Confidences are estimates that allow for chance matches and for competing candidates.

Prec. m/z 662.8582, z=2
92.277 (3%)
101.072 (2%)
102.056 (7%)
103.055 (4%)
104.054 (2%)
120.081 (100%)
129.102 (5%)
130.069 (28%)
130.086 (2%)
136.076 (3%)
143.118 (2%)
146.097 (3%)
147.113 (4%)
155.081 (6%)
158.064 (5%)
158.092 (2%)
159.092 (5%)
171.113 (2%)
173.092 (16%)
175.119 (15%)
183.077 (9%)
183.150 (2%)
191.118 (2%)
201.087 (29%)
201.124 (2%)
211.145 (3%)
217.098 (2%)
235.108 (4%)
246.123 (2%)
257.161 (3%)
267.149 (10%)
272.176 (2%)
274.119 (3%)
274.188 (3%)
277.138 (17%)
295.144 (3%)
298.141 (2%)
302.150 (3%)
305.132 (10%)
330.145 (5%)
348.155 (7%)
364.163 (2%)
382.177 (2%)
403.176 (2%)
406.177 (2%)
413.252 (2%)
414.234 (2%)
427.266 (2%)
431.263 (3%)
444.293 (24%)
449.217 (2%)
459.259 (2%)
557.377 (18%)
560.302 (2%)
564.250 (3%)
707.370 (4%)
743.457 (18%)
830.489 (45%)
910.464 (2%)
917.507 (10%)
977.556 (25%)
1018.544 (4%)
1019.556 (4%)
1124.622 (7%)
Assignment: EAFFSWIGLVR (99%)
Elemental formula: C65H93N15O15
Theoretical neutral mass: 1323.6976 Da
Precursor mass error: +3.2 ppm
Intensity explained: 71%
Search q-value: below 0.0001
Stretches of unproven order: E1-A2, G8-L9
Fragment annotation: 175.119 [y1 +R], 274.188 [y2 +V], 444.293 [y4 +GL], 557.377 [y5 +I], 743.457 [y6 +W], 830.489 [y7 +S], 977.556 [y8 +F], 1124.622 [y9 +F], 201.087 [b2 +EA], 348.155 [b3 +F], 158.092 [y1-NH3], 257.161 [y2-NH3], 427.266 [y4-NH3], 183.077 [b2-H2O], 330.145 [b3-H2O], 564.250 [b5-H2O], 102.056 [a1], 173.092 [a2], 143.118 [internal IG-CO], 171.113 [internal IG], 217.098 [internal FS-H2O], 235.108 [internal FS], 246.123 [internal SW-CO], 267.149 [internal FF-CO], 274.119 [internal SW], 295.144 [internal FF], 364.163 [internal FFS-H2O], 382.177 [internal FFS], 120.081 [imm. F], 159.092 [imm. W]

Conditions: Digestion enzyme: trypsin. Fragmentation: HCD.